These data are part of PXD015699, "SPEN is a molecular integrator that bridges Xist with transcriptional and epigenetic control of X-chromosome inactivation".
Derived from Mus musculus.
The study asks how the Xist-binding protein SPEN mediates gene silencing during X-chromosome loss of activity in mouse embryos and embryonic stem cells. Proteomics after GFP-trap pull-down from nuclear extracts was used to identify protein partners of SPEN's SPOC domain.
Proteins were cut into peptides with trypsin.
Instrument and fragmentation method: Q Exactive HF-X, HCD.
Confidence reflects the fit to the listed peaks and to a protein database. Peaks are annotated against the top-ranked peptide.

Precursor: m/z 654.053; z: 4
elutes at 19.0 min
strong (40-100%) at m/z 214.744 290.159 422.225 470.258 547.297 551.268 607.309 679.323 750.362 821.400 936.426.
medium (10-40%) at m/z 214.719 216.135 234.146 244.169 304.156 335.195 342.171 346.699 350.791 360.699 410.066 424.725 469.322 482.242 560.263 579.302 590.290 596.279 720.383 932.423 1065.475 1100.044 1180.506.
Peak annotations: 216.135: y2-18, 234.146: y2, 304.156: b6^2+, 335.195: y3, 360.699: b7^2+, 422.225: y4, 424.725: b8^2+, 482.242: b9^2+, 551.268: y5, 590.290: b6-17, 596.279: b11^2+, 607.309: b6, 679.323: y6, 720.383: b7, 750.362: y7, 821.400: y8, 932.423: b17^2+, 936.426: y9, 1065.475: y10, 1180.506: y11
Call: AAGRNHLQDNNKNDEDAAQESTSK
Reliability: high, 99%
Modifications: none
Monoisotopic mass: 2612.1811 Da
Intensity explained: 67%
Bond coverage: 15 of 23
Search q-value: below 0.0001
From protein: DNA annealing helicase and endonuclease ZRANB3 (Zranb3, Q6NZP1)
Taxon: Mus musculus
Order taken from the database: A1-H6, K12-N13, S23-K24